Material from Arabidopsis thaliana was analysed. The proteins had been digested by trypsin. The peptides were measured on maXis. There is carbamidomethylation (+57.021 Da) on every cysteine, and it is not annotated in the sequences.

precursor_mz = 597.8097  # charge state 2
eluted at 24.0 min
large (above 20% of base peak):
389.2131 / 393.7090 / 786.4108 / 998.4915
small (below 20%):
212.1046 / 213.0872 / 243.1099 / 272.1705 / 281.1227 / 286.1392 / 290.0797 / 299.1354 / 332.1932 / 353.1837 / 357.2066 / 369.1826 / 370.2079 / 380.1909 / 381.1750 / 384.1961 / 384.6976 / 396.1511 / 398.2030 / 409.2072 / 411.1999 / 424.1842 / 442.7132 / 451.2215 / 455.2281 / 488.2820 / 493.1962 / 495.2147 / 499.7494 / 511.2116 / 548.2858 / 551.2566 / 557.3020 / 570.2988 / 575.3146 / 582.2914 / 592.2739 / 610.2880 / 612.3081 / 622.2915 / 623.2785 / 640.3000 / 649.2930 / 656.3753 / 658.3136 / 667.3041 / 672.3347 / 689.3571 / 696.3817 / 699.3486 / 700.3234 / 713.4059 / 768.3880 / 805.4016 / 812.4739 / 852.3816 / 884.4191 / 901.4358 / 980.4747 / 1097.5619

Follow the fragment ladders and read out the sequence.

For the precursor at m/z 597.8097 in charge state 2+, the neutral mass is 1193.605 Da.

Reading from the C-terminal end, the y series starts at water plus a proton (19.018):
y 332.1932: +313.1754 = an unresolved gap
y 389.2131: +57.0199 = G
y 488.2820: +99.0689 = V
y 575.3146: +87.0326 = S
y 689.3571: +114.0425 = N
y 786.4108: +97.0537 = P
y 901.4358: +115.0250 = D
y 998.4915: +97.0557 = P
y 1097.5619: +99.0704 = V
Difference between MH+ and the last y ion: 97.05 = P

What the steps support is PVPDPNSVG[gap 313.1754]; they leave the rest open.

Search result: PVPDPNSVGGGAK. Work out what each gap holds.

313.1754: GGAK, 313.175 by calculation
Whole peptide: calculated 1193.604 Da, measured 1193.605.

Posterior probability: 99%
Fragment annotation: internal-PN at 212.1046, internal-PD at 213.0872, internal-GGGA at 243.1099, internal-PNS-H2O at 281.1227, internal-PNS at 299.1354, y4 at 332.1932, y5 at 389.2131, y9++ at 393.7090, internal-PNSV at 398.2030, b4 at 409.2072, internal-PDPN at 424.1842, y10-NH3++ at 442.7132, y10++ at 451.2215, internal-PNSVG at 455.2281, y6 at 488.2820, y11++ at 499.7494, internal-PDPNS at 511.2116, y7-H2O at 557.3020, y7 at 575.3146, y8-NH3 at 672.3347, y8 at 689.3571, y9 at 786.4108, y10-NH3 at 884.4191, y10 at 901.4358, y11-H2O at 980.4747, y11 at 998.4915, y12 at 1097.5619